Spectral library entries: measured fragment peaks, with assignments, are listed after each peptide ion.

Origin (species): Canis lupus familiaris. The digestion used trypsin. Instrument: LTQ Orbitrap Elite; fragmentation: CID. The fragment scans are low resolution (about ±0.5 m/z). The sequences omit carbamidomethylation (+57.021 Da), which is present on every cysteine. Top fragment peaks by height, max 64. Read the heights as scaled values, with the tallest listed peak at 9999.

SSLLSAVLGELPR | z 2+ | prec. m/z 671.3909
- 270.14=851
- 272.33=3523 (y2)
- 344.28=1034
- 385.26=1620
- 397.15=818
- 425.27=1185
- 430.13=1153
- 445.15=866
- 447.19=1137
- 469.20=871
- 485.33=979
- 497.74=1971
- 499.64=1033
- 514.42=2534 (y4)
- 523.32=1020
- 537.50=1454
- 545.39=1148
- 553.46=1069 (y5-18)
- 557.37=1677
- 559.48=1260 (b6)
- 571.41=8842 (y5)
- 572.41=2013 (y5 M+1)
- 578.71=881
- 581.32=873
- 585.28=1339
- 589.45=1493
- 591.62=809
- 599.81=1393
- 606.30=2895
- 611.37=1972
- 612.37=1166
- 613.38=849
- 618.50=1083
- 622.54=938
- 625.28=3391
- 627.41=3296
- 629.96=928
- 635.36=3337
- 640.51=1897 (b7-18)
- 643.40=836
- 651.78=803
- 653.46=9999
- 654.22=3100
- 658.50=1238 (b7)
- 662.76=1699 (prec-18^2+)
- 684.61=5673 (y6)
- 685.49=1210 (y6 M+1)
- 735.79=882
- 753.71=3549 (b8-18)
- 754.65=1147 (b8-18 M+1)
- 767.83=839
- 771.71=3064 (b8)
- 772.54=1769 (b8 M+1)
- 783.64=1794 (y7)
- 810.62=2284 (b9-18)
- 828.73=1537 (b9)
- 854.70=2021 (y8)
- 941.12=1223
- 941.76=2981 (y9)
- 942.72=1372 (y9 M+1)
- 957.85=2946
- 1054.80=885 (y10)
- 1070.74=5458 (b11)
- 1071.89=3435 (b11 M+1)
How sure: 99%